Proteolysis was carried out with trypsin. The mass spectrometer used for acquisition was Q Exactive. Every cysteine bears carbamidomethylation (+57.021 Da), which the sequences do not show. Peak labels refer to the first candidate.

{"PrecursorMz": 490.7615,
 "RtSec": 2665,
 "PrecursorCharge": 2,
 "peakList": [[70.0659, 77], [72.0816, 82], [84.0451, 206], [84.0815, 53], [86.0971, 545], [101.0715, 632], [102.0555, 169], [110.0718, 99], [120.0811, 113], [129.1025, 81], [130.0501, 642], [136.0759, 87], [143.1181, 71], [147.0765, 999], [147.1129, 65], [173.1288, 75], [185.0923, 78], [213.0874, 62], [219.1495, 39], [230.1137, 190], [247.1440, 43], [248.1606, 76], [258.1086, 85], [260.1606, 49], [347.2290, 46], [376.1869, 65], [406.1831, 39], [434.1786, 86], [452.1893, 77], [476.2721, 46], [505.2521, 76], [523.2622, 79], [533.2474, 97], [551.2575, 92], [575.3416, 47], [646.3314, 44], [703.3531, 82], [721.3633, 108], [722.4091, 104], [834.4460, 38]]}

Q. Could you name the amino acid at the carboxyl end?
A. Q = glutamine.

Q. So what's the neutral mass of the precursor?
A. The neutral mass is 979.508 Da, from (m/z − 1.00728) × 2.

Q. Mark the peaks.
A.
imm(V)	72.0816
imm(E-H2O)	84.0451
imm(L/I)	86.0971
imm(Q)	101.0715
a_1	102.0555
imm(H)	110.0718
y_1-NH3	130.0501
y_1	147.0765
y_2	260.1606
b_4-H2O	434.1786
b_4	452.1893
a_5	523.2622
b_5-H2O	533.2474
b_5	551.2575
b_6-H2O	646.3314
b_7-H2O	703.3531
b_7	721.3633
b_8	834.4460

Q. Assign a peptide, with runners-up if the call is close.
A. EGQHVIGLQ
Estimated probability: 0.98
Lower-ranked matches: nothing close

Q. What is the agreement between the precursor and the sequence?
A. The computed m/z is 490.7616; the error is therefore -0.3 ppm.

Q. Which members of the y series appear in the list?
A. y1 and y2.